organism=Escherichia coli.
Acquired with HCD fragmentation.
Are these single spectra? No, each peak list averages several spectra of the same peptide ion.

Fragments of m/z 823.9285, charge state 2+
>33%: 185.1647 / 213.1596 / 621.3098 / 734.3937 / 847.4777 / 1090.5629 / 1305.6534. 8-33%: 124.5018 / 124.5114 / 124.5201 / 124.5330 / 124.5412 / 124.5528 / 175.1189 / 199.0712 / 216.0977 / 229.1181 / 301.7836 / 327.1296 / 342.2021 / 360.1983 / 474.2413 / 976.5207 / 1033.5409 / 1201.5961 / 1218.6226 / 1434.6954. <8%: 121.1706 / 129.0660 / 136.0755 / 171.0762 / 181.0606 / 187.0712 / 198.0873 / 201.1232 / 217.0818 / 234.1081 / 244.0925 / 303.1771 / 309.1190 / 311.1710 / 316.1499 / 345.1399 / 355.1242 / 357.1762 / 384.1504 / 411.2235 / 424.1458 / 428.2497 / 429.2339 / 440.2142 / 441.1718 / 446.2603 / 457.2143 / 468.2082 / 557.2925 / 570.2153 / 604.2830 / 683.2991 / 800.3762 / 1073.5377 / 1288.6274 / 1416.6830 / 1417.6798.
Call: LVESQGGEIIFNGQR
Probability: 99%
Also possible: nothing close
Mods: none | Formula: C71H115N21O24 | Protein match: Glutathione import ATP-binding protein GsiA (gsiA, P75796) | Taxon: Escherichia coli
Peak annotations: 175.1189 (y1), 185.1647 (a2), 187.0712 (internal GE), 198.0873 (internal SQ-H2O), 199.0712 (internal ES-H2O), 201.1232 (internal VE-CO), 213.1596 (b2), 216.0977 (internal SQ), 217.0818 (internal ES), 229.1181 (internal VE), 244.0925 (internal GGE), 303.1771 (y2), 316.1499 (internal VES), 327.1296 (internal ESQ-H2O), 342.2021 (b3), 345.1399 (internal ESQ), 357.1762 (internal GGEI), 360.1983 (y3), 411.2235 (b4-H2O), 429.2339 (b4), 457.2143 (y4-NH3), 474.2413 (y4), 557.2925 (b5), 604.2830 (y5-NH3), 621.3098 (y5), 734.3937 (y6), 800.3762 (b8), 847.4777 (y7), 976.5207 (y8), 1033.5409 (y9), 1073.5377 (y10-NH3), 1090.5629 (y10), 1201.5961 (y11-NH3), 1218.6226 (y11), 1288.6274 (y12-NH3), 1305.6534 (y12), 1416.6830 (y13-H2O), 1417.6798 (y13-NH3), 1434.6954 (y13)